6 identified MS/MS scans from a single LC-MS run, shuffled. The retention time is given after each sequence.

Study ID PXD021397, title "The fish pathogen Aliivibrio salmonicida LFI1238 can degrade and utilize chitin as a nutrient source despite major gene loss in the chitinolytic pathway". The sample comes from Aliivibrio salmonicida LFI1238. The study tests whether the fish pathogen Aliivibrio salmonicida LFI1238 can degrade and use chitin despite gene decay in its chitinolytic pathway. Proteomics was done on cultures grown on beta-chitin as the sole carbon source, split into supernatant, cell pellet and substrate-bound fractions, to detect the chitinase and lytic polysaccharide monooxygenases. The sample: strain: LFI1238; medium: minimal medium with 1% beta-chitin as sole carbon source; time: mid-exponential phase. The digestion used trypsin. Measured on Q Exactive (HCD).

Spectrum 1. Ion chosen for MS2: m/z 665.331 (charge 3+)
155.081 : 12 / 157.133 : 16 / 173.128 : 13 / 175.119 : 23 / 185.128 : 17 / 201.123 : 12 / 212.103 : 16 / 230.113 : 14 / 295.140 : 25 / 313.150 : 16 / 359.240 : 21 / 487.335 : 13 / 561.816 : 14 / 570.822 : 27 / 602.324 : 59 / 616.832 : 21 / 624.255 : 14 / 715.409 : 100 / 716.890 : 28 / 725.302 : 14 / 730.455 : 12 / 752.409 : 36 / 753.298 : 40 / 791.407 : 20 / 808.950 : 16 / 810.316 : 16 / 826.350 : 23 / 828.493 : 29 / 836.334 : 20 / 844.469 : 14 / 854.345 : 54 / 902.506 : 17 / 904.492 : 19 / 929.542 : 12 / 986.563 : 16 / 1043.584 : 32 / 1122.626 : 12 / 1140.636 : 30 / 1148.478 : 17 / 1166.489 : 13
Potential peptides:
#1 SRGC(cam)YETPGGTIINEALR - 0.99
Ions assigned: PG internal = 155.081; AL-CO internal = 157.133; y1 = 175.119; AL internal = 185.128; PGG internal = 212.103; TPGG internal = 313.150; y3 = 359.240; y11-H2O++ = 561.816; y11++ = 570.822; y5 = 602.324; b5 = 624.255; y6 = 715.409; a6 = 725.302; b6 = 753.298; a7 = 826.350; y7 = 828.493; b7-H2O = 836.334; b7 = 854.345; y8 = 929.542; y9 = 986.563; y10 = 1043.584; y11-H2O = 1122.626; y11 = 1140.636; b11-H2O = 1148.478; b11 = 1166.489
tR = 29.5 min

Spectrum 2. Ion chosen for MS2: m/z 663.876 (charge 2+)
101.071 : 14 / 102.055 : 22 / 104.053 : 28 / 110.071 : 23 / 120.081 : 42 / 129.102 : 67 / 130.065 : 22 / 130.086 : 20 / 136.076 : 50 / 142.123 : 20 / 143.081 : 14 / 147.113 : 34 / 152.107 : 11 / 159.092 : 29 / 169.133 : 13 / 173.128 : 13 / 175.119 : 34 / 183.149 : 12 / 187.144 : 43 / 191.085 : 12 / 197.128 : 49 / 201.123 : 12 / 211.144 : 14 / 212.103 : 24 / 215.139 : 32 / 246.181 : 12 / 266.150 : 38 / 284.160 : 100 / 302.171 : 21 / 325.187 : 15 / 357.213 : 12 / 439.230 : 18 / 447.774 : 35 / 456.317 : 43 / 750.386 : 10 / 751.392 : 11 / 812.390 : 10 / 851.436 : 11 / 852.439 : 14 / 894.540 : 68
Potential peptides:
#1 LTSMPNLNPLVK - 0.99
Ions assigned: immonium M = 104.053; y1-H2O = 129.102; y1-NH3 = 130.086; y1 = 147.113; PL-CO internal = 183.149; a2 = 187.144; b2-H2O = 197.128; PL internal = 211.144; PN internal = 212.103; b2 = 215.139; y2 = 246.181; b3-H2O = 284.160; b3 = 302.171; PNL internal = 325.187; PNLN internal = 439.230; y8++ = 447.774; y4 = 456.317; y8 = 894.540
tR = 38.0 min

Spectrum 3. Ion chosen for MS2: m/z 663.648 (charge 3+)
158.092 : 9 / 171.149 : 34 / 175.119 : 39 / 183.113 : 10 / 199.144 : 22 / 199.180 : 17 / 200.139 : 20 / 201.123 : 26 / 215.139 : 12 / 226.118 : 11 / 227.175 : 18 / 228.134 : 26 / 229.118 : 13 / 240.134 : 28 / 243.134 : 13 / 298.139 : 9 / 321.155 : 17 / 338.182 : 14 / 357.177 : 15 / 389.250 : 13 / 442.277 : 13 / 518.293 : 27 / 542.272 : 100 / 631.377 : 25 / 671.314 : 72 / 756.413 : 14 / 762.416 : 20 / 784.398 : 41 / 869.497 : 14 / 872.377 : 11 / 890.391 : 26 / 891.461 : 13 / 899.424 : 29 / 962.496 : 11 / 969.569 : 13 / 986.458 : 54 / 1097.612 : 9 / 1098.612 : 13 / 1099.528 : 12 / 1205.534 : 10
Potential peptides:
#1 EKGEVSMELSDLEGFYR - 0.99
Ions assigned: y1-NH3 = 158.092; y1 = 175.119; LS-H2O internal = 183.113; LS internal = 201.123; EL-CO internal = 215.139; EV internal = 229.118; b2-H2O = 240.134; EL internal = 243.134; b3-NH3 = 298.139; y2-NH3 = 321.155; y2 = 338.182; y4 = 542.272; y5 = 671.314; y6 = 784.398; b8-H2O = 872.377; b8 = 890.391; y7 = 899.424; y8 = 986.458; b11 = 1205.534
Probably mixed in: VVVEKPQVEVKDEDVAEMLETLR [z=4] - b2 = 199.144; y3 = 389.250; y4 = 518.293; y5 = 631.377; y6 = 762.416; y7 = 891.461; y8 = 962.496
tR = 42.6 min

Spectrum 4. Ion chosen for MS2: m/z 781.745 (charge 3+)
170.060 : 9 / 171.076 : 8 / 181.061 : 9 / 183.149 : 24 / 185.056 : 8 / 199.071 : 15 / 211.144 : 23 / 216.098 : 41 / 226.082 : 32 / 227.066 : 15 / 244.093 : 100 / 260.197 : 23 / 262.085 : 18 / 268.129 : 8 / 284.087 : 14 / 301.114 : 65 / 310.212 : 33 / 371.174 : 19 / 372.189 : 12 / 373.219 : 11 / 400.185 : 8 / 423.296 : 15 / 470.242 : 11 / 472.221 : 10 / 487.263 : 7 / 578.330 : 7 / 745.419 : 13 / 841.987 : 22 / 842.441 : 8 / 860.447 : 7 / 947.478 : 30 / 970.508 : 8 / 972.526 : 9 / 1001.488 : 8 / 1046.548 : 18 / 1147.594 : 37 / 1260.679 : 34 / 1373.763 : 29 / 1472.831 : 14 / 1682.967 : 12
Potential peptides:
#1 NEGVTC(cam)PIVILTVSDNKQDIK - 0.99
Ions assigned: PI-CO internal = 183.149; PI internal = 211.144; a2 = 216.098; b2-H2O = 226.082; b2-NH3 = 227.066; b2 = 244.093; y2 = 260.197; TC(cam) internal = 262.085; b3-NH3 = 284.087; b3 = 301.114; PIV internal = 310.212; C(cam)PI internal = 371.174; a4 = 372.189; b4 = 400.185; PIVI internal = 423.296; C(cam)PIV internal = 470.242; TC(cam)PI internal = 472.221; y6 = 745.419; y15++ = 841.987; y7-H2O = 842.441; y7 = 860.447; y8 = 947.478; y17++ = 972.526; y9 = 1046.548; y10 = 1147.594; y11 = 1260.679; y12 = 1373.763; y13 = 1472.831; y15 = 1682.967
tR = 37.7 min

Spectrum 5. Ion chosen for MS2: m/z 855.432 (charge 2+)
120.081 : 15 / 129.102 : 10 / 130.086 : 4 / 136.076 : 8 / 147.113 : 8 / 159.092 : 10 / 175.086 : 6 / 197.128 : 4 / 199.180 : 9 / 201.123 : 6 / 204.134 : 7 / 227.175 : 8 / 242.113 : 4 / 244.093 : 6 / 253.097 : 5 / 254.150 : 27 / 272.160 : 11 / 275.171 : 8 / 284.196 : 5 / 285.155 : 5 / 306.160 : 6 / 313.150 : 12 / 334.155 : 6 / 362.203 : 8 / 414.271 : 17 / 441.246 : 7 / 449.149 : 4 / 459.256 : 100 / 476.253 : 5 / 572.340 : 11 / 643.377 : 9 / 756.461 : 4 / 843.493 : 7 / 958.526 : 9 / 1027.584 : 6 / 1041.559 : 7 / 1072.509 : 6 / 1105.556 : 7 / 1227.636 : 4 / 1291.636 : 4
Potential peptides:
#1 GTIFWM(ox)DSLAIPSGAK - 0.99
Ions assigned: immonium F = 120.081; y1-H2O = 129.102; y1-NH3 = 130.086; y1 = 147.113; immonium W = 159.092; y2-NH3 = 201.123; PSG internal = 242.113; b3-H2O = 254.150; b3 = 272.160; y3 = 275.171; FW-CO internal = 306.160; PSGA internal = 313.150; FW internal = 334.155; y4 = 362.203; y5-H2O = 441.246; WM(ox)D internal = 449.149; y5 = 459.256; y6 = 572.340; y7 = 643.377; y8 = 756.461; y9 = 843.493; y10 = 958.526; y11-CH4SO = 1041.559; y11 = 1105.556; y12-CH4SO = 1227.636; y12 = 1291.636
tR = 48.0 min

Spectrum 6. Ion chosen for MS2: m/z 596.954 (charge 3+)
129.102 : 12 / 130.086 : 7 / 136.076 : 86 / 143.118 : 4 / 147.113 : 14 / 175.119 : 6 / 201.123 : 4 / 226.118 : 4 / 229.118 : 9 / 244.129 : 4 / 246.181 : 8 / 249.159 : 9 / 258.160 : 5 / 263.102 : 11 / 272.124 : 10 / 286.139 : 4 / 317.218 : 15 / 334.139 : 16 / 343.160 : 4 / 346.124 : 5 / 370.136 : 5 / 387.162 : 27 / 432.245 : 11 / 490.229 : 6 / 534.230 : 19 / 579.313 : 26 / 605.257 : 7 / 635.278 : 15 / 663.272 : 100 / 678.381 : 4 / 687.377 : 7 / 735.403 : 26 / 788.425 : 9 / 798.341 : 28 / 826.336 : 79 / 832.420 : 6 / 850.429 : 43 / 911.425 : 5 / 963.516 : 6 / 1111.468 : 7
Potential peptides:
#1 RDDFEYIDGVFDAVK - 0.99
Ions assigned: y1-H2O = 129.102; y1-NH3 = 130.086; immonium Y = 136.076; y1 = 147.113; ID-CO internal = 201.123; ID internal = 229.118; y2 = 246.181; DF internal = 263.102; DGV internal = 272.124; IDG internal = 286.139; y3 = 317.218; FDA internal = 334.139; b3-NH3 = 370.136; b3 = 387.162; y4 = 432.245; b4 = 534.230; y5 = 579.313; a5 = 635.278; b5 = 663.272; y6 = 678.381; y7 = 735.403; a6 = 798.341; b6 = 826.336; y8-H2O = 832.420; y8 = 850.429; y9 = 963.516; b9 = 1111.468
tR = 47.9 min